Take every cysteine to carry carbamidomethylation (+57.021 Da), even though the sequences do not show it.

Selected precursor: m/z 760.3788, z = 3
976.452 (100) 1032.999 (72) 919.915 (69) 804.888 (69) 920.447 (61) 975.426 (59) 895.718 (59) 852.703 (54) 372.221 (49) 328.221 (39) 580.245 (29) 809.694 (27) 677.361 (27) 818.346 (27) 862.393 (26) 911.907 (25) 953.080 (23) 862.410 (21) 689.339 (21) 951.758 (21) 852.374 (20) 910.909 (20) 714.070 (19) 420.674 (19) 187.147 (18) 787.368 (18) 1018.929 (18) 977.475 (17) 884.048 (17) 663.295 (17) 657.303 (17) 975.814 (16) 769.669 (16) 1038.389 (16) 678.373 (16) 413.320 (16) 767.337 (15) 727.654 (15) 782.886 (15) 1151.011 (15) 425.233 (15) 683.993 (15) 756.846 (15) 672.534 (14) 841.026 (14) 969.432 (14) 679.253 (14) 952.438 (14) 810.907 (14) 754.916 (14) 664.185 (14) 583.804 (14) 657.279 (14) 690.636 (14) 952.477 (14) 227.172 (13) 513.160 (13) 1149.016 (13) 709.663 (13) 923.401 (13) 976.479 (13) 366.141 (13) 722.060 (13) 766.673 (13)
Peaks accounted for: 372.221 y3 +PQK, 677.361 y6 +PHA, 920.447 y8 +EN, 583.804 y10++ +FV, 804.888 y15++, 862.410 y16++ +D, 919.915 y17++ +D, 976.452 y18++ +I, 1032.999 y19++ +I, 328.221 b3 +TLI, 910.909 y17-H2O++, 187.147 a2
Putative peptide: TLIIDDPSGNSFVENPHAPQK
Confidence: 0.90
Chemical formula: C100H155N27O34
Calculated monoisotopic mass: 2278.1230 Da
Precursor error: -3.7 ppm
Matched intensity: 36%
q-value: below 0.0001
Cleavage: one end was not made by the enzyme

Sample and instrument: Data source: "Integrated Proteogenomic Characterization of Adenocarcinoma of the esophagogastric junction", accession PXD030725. Sampled organism(s): Homo sapiens. Conditions of this sample: material: esophagogastric junction tissue. Digested with trypsin. Instrument for these spectra: autoflex.